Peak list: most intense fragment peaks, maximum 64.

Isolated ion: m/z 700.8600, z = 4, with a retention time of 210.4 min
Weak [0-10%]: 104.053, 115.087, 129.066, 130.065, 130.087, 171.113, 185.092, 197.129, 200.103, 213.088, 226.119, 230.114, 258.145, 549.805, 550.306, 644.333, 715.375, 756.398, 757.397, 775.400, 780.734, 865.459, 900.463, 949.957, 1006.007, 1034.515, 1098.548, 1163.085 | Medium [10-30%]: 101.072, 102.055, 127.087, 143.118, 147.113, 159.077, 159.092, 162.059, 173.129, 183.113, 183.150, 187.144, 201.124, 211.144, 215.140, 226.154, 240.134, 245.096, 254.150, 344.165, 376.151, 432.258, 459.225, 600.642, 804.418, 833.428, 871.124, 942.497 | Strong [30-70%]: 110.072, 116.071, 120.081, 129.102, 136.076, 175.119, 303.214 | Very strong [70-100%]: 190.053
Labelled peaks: 175.119 -> y1 +R, 303.214 -> y2 +K, 432.258 -> y3 +E, 644.333 -> y5 +PD, 715.375 -> y6 +A, 942.497 -> y8 +NL, 549.805 -> y9^2+ +R, 900.463 -> y15^2+, 600.642 -> y15^3+, 780.734 -> y20^3+, 804.418 -> y21^3+ +A, 833.428 -> y22^3+ +S, 871.124 -> y23^3+ +I, 190.053 -> b1 +(+42.01)-M(+15.99), 1006.007 -> y17-NH3^2+, 1034.515 -> b18-H2O^2+, 162.059 -> a1, 230.114 -> internal SAA, 101.072 -> Imm-Q, 102.055 -> Imm-E, 104.053 -> Imm-M, 550.306 -> y9^2+ iso1
Call: (+42.01)-M(+15.99)ISAAQLLDELMGRDRNLAPDEKR, 0.95
Chemical formula: C116H198N36O40S2 | Error: +3.6 ppm | Backbone bonds with an ion: 12 of 23 | Protein match: Luc7-like protein 3 (LUC7L3, O95232) | Residues: 1-24 | Precursor neutral mass: 2799.411 Da | Residues the ladder does not order: A5-D9, E10-D15, N17-L18, P20-D21

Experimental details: Source organism: Homo sapiens. The sample: material: peripheral blood mononuclear cells; treatment: inflammatory stimulation plus dexamethasone; extract: nuclear proteins; method: Q Exactive LC-MS/MS. Protease used: trypsin. Fragmentation | HCD.